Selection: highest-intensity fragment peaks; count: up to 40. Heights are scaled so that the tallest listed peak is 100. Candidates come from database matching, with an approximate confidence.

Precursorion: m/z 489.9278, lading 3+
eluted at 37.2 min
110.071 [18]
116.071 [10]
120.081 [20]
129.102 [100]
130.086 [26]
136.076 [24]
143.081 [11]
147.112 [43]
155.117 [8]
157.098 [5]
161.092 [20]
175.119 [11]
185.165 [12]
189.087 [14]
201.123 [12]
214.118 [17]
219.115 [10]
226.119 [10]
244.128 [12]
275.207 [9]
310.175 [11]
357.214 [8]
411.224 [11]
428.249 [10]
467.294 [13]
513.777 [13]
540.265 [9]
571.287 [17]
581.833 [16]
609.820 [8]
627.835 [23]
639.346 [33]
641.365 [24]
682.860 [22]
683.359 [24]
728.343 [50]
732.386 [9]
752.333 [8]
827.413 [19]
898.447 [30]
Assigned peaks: {"y1-H2O": 129.102, "y6": 728.343, "y1": 147.112, "y8": 898.447, "y1-NH3": 130.086, "b7": 641.365, "imm. Y": 136.076, "y11^2": 627.835, "int ST-CO": 161.092, "y7": 827.413, "b3": 214.118, "y10^2": 571.287, "int ST": 189.087, "y9^2": 513.777, "int DK": 244.128, "y3": 411.224, "y2": 310.175, "int LDKA": 428.249, "y4": 540.265, "int LDK": 357.214, "int GV": 157.098}
Interpretation: GGVLDKAVSTETYK [firm, 99%]
PTMs: none
Precursor error: -0.1 ppm
Bond coverage: 10 of 13
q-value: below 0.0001
Taxon: Nasonia vitripennis
Neutral mass: 1466.762 Da
Order not fixed by the main ion series: G1-V3, S9-T10

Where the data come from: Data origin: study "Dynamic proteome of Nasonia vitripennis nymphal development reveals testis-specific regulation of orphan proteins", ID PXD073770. The sample was obtained from Nasonia vitripennis. Proteomic profiling of heads, legs and testes of Nasonia vitripennis males across four successive pupal stages (white, red-eyed white, bicolor, black nymph), with a focus on testis differentiation. Each tissue and stage was sampled as three independent pools of 64 wasps. Digestion protease: trypsin. The instrument was Q Exactive HF.